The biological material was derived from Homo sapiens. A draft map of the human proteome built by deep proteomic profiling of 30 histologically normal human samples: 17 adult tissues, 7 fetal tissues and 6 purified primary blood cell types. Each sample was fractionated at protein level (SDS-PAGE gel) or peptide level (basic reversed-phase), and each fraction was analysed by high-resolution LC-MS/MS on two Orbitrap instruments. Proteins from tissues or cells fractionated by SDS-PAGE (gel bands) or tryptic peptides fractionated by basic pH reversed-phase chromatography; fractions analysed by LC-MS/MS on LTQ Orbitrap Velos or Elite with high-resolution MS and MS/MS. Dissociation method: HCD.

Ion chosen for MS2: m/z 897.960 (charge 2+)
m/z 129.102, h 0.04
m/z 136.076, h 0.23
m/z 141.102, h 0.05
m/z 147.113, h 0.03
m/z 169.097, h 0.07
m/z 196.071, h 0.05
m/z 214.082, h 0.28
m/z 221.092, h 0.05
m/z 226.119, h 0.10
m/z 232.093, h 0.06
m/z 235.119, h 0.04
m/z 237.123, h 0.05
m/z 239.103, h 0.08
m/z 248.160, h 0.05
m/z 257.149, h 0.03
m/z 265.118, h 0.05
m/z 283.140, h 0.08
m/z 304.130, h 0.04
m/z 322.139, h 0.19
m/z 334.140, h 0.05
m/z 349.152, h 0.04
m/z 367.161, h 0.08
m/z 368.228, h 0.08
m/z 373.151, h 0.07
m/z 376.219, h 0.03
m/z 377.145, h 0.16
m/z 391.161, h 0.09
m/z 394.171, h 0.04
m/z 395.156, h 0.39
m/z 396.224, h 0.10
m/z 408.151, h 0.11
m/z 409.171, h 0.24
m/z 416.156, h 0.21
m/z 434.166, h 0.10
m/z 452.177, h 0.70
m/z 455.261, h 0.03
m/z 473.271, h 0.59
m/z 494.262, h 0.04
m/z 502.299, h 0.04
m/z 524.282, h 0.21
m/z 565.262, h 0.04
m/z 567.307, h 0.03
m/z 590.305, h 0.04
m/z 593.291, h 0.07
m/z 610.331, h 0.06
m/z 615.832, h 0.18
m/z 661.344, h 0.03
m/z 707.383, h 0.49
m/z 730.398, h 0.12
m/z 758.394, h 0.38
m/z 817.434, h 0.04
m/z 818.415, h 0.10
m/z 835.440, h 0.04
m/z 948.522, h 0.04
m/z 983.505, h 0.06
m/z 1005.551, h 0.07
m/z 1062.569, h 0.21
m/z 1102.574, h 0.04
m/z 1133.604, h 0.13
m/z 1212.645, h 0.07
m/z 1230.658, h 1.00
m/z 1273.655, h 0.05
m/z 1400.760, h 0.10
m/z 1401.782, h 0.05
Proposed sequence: (carb)-STYGLPAGGIQPHPQTK
Confidence: 99%
PTMs: carbamylation on the N-terminus; Chemical formula: C79H123N23O25; Matched intensity: 76%; Protein: CD2-associated protein (CD2AP, Q9Y5K6); Protein positions: 86-102; Taxon: Homo sapiens; Order not shown by the fragments: S1-T2
Peak labels: 129.10 (y1-H2O); 136.08 (Y immonium); 141.10 (int. PA-CO); 147.11 (y1); 169.10 (int. PA); 214.08 (b2-H2O); 221.09 (int. YG); 226.12 (int. QP); 232.09 (b2); 235.12 (int. PH); 237.12 (int. TY-CO); 248.16 (y2); 265.12 (int. TY); 283.14 (int. PAGG); 304.13 (int. TYG-H2O); 322.14 (int. TYG); 367.16 (a3); 376.22 (y3); 377.15 (b3-H2O); 395.16 (b3); 396.22 (int. GIQP); 434.17 (b4-H2O); 452.18 (b4); 455.26 (y4-H2O); 473.27 (y4); 524.28 (int. PAGGIQ); 565.26 (b5); 567.31 (y11^2+); 610.33 (y5); 615.83 (y12^2+); 707.38 (y6); 817.43 (y7-H2O); 818.42 (y7-NH3); 835.44 (y7); 948.52 (y8); 1005.55 (y9); 1062.57 (y10); 1133.60 (y11); 1212.65 (y12-H2O); 1230.66 (y12); 1400.76 (y14)